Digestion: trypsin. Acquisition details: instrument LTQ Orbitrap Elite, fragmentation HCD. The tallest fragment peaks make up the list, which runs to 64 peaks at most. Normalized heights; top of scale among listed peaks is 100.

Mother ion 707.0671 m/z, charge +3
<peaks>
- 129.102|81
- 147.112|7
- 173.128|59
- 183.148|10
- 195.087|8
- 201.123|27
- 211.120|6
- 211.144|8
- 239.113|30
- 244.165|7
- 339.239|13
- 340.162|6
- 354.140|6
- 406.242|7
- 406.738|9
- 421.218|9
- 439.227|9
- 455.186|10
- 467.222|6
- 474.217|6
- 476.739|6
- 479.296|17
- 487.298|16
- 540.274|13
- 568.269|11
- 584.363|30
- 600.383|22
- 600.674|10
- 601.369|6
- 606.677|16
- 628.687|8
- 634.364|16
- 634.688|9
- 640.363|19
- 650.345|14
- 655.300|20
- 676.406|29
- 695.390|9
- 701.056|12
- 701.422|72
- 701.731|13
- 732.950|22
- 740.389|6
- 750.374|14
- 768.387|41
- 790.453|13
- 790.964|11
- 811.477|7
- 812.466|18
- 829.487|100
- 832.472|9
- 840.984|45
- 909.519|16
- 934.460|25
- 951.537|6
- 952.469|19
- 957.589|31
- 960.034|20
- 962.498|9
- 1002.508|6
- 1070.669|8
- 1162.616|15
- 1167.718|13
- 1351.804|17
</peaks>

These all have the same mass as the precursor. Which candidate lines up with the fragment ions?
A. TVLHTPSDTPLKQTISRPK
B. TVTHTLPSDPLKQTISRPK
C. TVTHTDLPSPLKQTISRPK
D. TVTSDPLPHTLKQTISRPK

It's C: TVTHTDLPSPLKQTISRPK.

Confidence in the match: 99%
Marked peaks: y1-H2O = 129.102 | y1 = 147.112 | a2 = 173.128 | LP-CO internal = 183.148 | b2 = 201.123 | TH-CO internal = 211.120 | LP internal = 211.144 | TH internal = 239.113 | y2 = 244.165 | PLK internal = 339.239 | THT internal = 340.162 | HTD internal = 354.140 | y7-H2O^2 = 406.242 | y7-NH3^2 = 406.738 | b4-H2O = 421.218 | b4 = 439.227 | THTD internal = 455.186 | HTDL internal = 467.222 | b9^2 = 476.739 | y8^2 = 479.296 | y4 = 487.298 | b5 = 540.274 | y10^2 = 584.363 | y5 = 600.383 | y16^3 = 606.677 | y17^3 = 640.363 | b6 = 655.300 | y12^2 = 676.406 | precursor-H2O^3 = 701.056 | y6 = 701.422 | y13^2 = 732.950 | a7 = 740.389 | b7-H2O = 750.374 | b7 = 768.387 | y14^2 = 790.453 | y7-H2O = 811.477 | y7-NH3 = 812.466 | y7 = 829.487 | y15-NH3^2 = 832.472 | y15^2 = 840.984 | y16^2 = 909.519 | b9-H2O = 934.460 | y17-NH3^2 = 951.537 | b9 = 952.469 | y8 = 957.589 | y17^2 = 960.034 | y9 = 1070.669 | b11 = 1162.616 | y10 = 1167.718 | y12 = 1351.804